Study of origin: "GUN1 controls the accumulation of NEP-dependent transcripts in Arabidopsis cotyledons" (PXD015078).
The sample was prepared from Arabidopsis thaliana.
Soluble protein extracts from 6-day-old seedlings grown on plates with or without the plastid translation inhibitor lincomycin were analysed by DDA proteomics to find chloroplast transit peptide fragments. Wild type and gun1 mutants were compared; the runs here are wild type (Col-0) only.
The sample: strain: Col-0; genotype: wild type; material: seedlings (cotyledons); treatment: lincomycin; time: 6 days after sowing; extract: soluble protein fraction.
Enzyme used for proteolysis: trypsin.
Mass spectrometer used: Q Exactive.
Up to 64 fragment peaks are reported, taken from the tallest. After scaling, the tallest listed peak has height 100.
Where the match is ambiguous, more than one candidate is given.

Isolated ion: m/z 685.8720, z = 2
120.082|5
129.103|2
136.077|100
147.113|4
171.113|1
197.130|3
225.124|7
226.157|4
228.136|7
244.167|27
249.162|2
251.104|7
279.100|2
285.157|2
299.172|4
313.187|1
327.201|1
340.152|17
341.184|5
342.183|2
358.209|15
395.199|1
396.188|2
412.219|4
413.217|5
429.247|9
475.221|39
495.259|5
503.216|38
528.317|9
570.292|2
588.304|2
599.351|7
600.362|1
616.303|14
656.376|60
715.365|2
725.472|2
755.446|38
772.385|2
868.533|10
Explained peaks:
| m/z | ion |
|---|---|
| 129.103 | y(1)-H2O+ |
| 136.077 | Imm-Y |
| 147.113 | y(1)+ |
| 171.113 | internal AV |
| 197.130 | a(2)+ |
| 225.124 | b(2)+ |
| 226.157 | y(2)-H2O+ |
| 228.136 | internal VGA |
| 244.167 | y(2)+ |
| 251.104 | internal DY-CO |
| 279.100 | internal DY |
| 285.157 | internal VAN |
| 299.172 | internal GAVA |
| 340.152 | b(3)+ |
| 341.184 | y(3)-NH3+ |
| 358.209 | y(3)+ |
| 412.219 | y(4)-NH3+ |
| 429.247 | y(4)+ |
| 475.221 | a(4)+ |
| 503.216 | b(4)+ |
| 528.317 | y(5)+ |
| 588.304 | a(5)+ |
| 599.351 | y(6)+ |
| 616.303 | b(5)+ |
| 656.376 | y(7)+ |
| 715.365 | b(6)+ |
| 755.446 | y(8)+ |
| 772.385 | b(7)+ |
| 868.533 | y(9)+ |
Top candidate: [Glu->pyro-Glu]-ELDYLVGAVANPK - 75%